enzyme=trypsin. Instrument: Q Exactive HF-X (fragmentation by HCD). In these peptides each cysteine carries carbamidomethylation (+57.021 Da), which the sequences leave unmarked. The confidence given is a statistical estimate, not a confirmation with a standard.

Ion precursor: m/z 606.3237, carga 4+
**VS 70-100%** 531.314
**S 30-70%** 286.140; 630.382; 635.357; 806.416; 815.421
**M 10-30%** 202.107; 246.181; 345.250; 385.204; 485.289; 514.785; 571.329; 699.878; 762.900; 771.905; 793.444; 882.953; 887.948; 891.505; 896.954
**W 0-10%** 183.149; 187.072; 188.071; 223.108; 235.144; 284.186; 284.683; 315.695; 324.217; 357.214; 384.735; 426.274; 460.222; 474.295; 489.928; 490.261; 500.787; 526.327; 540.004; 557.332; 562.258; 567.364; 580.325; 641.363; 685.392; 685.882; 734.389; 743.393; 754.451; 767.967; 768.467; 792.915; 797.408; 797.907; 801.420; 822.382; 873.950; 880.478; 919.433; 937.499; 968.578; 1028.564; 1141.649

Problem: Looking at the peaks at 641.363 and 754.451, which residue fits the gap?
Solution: Difference 113.088, in line with leucine or isoleucine (L/I) (residue mass 113.084).

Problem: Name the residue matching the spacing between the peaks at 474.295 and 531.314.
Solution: The residue matching the gap of 57.019 is glycine (G), residue mass 57.021.

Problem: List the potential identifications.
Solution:
1. LLREELHHLQESGSYVGEVVK | almost certain, 99%

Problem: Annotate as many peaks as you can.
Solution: 187.072 is internal GE, 246.181 is y2, 286.140 is internal VGE, 315.695 is y6^2, 345.250 is y3, 474.295 is y4, 514.785 is b8^2, 531.314 is y5, 571.329 is b9^2, 630.382 is y6, 635.357 is b10^2, 641.363 is b5, 699.878 is b11^2, 734.389 is b12-18^2, 743.393 is b12^2, 754.451 is b6, 762.900 is b13-18^2, 771.905 is b13^2, 793.444 is y7, 806.416 is b14-18^2, 815.421 is b14^2, 880.478 is y8, 882.953 is y16-17^2, 887.948 is b15-18^2, 891.505 is b7, 896.954 is b15^2, 937.499 is y9, 1028.564 is b8, 1141.649 is b9